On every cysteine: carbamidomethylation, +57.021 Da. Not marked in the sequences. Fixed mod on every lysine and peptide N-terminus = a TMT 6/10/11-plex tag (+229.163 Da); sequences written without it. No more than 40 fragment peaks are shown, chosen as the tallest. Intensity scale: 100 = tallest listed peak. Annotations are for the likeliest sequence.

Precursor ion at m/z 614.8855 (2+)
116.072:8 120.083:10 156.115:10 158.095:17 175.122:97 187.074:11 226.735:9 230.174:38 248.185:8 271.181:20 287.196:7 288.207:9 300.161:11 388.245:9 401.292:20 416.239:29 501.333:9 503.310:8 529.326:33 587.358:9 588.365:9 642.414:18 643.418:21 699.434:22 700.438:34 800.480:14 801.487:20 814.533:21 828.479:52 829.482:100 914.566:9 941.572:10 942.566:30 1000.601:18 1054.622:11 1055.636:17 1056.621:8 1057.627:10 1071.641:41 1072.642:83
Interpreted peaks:
| m/z | ion |
|---|---|
| 175.122 | y_1 +R |
| 288.207 | y_2 +L |
| 401.292 | y_3 +I |
| 587.358 | y_5 +GE |
| 700.438 | y_6 +I |
| 942.566 | y_8 +EL |
| 287.196 | b_1 +G |
| 416.239 | b_2 +E |
| 529.326 | b_3 +L |
| 642.414 | b_4 +I |
| 699.434 | b_5 +G |
| 828.479 | b_6 +E |
| 941.572 | b_7 +I |
| 158.095 | y_1-NH3 |
| 271.181 | y_2-NH3 |
| 388.245 | a_2 |
| 501.333 | a_3 |
| 800.480 | a_6 |
| 187.074 | int GE |
| 300.161 | int IGE |
| 230.174 | cleaved tag |
Candidate peptides:
  GELIGEILR (0.99)
PTMs: only the fixed ones
Molecular formula: C52[13C]4H98N13[15N]O16
Theoretical neutral mass: 1227.7390 Da
Precursor mass error: +14.2 ppm
Intensity explained: 54%
Backbone bonds with an ion: 8 of 8
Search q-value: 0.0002
Stretches of unproven order: none

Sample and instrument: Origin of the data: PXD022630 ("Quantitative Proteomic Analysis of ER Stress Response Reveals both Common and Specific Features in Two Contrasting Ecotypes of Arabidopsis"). Organism: Arabidopsis thaliana. Recorded for this sample: material: whole seedlings. The digesting enzyme was trypsin. The spectra come from Q Exactive, and fragmentation was by HCD.